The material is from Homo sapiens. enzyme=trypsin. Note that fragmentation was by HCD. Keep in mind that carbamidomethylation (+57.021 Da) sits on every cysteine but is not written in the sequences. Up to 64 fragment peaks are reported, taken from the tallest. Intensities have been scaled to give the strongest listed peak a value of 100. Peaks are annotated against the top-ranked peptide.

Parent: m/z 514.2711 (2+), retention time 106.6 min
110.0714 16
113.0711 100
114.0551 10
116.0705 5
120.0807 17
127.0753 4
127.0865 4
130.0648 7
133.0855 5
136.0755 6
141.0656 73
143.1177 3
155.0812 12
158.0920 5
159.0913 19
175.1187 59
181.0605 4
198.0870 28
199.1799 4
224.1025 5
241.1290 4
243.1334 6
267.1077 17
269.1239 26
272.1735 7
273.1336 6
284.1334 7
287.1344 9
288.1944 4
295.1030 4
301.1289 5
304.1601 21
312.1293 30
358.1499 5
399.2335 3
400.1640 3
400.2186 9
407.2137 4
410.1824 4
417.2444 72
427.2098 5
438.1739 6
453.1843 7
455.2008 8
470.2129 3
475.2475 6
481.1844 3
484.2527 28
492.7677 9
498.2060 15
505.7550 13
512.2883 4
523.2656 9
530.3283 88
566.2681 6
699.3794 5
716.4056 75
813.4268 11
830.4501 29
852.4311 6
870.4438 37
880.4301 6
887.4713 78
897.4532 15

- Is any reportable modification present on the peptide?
  Yes, the peptide bears carbamylation on the N-terminus.

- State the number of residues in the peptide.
  Number of residues: 8.

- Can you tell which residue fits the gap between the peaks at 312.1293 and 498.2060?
  Taking the difference yields 186.0767, in agreement with tryptophan (W), residue mass 186.0793.

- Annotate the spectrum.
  {"175.12": "y1", "304.16": "y2", "417.24": "y3", "530.33": "y4", "716.41": "y5", "830.45": "y6", "887.47": "y7", "141.07": "b1", "198.09": "b2", "312.13": "b3", "498.21": "b4", "158.09": "y1-NH3", "287.13": "y2-NH3", "399.23": "y3-H2O", "400.22": "y3-NH3", "699.38": "y5-NH3", "813.43": "y6-NH3", "407.21": "y6-NH3++", "870.44": "y7-NH3", "295.10": "b3-NH3", "481.18": "b4-NH3", "113.07": "a1", "284.13": "a3", "470.21": "a4", "505.76": "prec-NH3++", "243.13": "internal LE", "273.13": "internal NW-CO", "301.13": "internal NW", "358.15": "internal GNW", "159.09": "imm(W)"}

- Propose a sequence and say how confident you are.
  [Carbamyl]-PGNWILER
P(correct): 99%

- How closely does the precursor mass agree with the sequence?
  Taking 514.2696 as the calculated m/z, the error equals +2.9 ppm.

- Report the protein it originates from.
  Laminin subunit alpha-1 (LAMA1, P25391), residues 132 to 139; number of other genes with the same peptide: 1.